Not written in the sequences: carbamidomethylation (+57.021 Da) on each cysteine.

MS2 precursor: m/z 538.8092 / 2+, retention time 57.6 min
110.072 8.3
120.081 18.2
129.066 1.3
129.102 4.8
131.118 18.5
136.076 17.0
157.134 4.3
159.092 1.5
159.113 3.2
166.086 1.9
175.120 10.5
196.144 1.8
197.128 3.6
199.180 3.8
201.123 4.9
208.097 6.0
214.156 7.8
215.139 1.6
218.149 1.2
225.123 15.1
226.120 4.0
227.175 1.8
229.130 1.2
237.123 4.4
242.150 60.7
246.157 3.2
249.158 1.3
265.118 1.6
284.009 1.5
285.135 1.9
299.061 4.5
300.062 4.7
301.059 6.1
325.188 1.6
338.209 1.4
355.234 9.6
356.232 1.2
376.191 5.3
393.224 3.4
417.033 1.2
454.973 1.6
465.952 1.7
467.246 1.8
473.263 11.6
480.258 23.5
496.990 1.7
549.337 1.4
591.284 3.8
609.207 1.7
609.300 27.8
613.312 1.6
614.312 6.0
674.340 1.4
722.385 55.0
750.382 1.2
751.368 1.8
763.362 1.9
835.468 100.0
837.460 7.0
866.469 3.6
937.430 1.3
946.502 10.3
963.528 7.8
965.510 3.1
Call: IQILESFAR (confidence 0.99)
Mods: none
Formula: C49H81N13O14
Calculated monoisotopic mass: 1075.6026 Da
Intensity explained: 70%
Source protein: Fanconi anemia group M protein (FANCM, Q8IYD8)
Location: 305-313
Order taken from the database: none
Peak labels: 175.12 is y1 | 246.16 is y2 | 393.22 is y3 | 480.26 is y4 | 609.30 is y5 | 722.39 is y6 | 835.47 is y7 | 963.53 is y8 | 242.15 is b2 | 355.23 is b3 | 229.13 is y2-NH3 | 591.28 is y5-H2O | 946.50 is y8-NH3 | 473.26 is y8-H2O^2+ | 225.12 is b2-NH3 | 338.21 is b3-NH3 | 214.16 is a2 | 199.18 is int. IL-CO | 227.18 is int. IL | 120.08 is imm(F)

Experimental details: Organism(s): Homo sapiens. Tandem mass spectra were obtained by HCD.